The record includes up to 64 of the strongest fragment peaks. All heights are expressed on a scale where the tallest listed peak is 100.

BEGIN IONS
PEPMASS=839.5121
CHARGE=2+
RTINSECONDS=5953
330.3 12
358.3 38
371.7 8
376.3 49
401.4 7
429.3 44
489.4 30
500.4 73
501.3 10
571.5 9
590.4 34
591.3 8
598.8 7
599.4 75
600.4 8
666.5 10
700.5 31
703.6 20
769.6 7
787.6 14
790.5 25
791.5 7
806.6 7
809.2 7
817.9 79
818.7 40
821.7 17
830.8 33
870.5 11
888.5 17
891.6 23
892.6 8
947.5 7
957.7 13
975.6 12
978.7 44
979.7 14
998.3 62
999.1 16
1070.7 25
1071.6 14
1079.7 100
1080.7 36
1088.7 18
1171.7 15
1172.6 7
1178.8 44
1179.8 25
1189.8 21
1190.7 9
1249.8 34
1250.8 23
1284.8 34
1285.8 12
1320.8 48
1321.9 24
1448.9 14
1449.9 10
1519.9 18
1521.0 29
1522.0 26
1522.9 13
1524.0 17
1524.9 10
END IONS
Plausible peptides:
  [+229.1629]-QAAVTSTSLTIK[+229.1629] (prob. 0.99)
Mods: a TMT 6/10/11-plex tag on the N-terminus and a TMT 6/10/11-plex tag on K12 | Elemental formula: C68[13C]8H134N16[15N]2O23 | Explained intensity: 73% | Species: Homo sapiens | Measured neutral mass: 1677.010 Da | Residues whose order the peaks leave open: none
Ions assigned: 330.3: a1, 358.3: b1, 376.3: y1, 401.4: a2, 429.3: b2, 489.4: y2, 500.4: b3, 501.3: b3 isotope, 571.5: a4, 590.4: y3, 591.3: y3 isotope, 599.4: b4, 600.4: b4 isotope, 700.5: b5, 703.6: y4, 769.6: b6-H2O, 787.6: b6, 790.5: y5, 791.5: y5 isotope, 830.8: prec-H2O^2, 870.5: b7-H2O, 888.5: b7, 891.6: y6, 892.6: y6 isotope, 947.5: a8, 957.7: b8-H2O, 975.6: b8, 978.7: y7, 979.7: y7 isotope, 1070.7: b9-H2O, 1079.7: y8, 1080.7: y8 isotope, 1088.7: b9, 1171.7: b10-H2O, 1178.8: y9, 1179.8: y9 isotope, 1189.8: b10, 1190.7: b10 isotope, 1249.8: y10, 1250.8: y10 isotope, 1284.8: b11-H2O, 1320.8: y11, 1321.9: y11 isotope

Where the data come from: The specimen is from Homo sapiens. Enzyme used for proteolysis: trypsin. Instrument used: Orbitrap Fusion. Fragmentation used: CID. Low-resolution MS/MS; allow 0.5 m/z on fragment masses.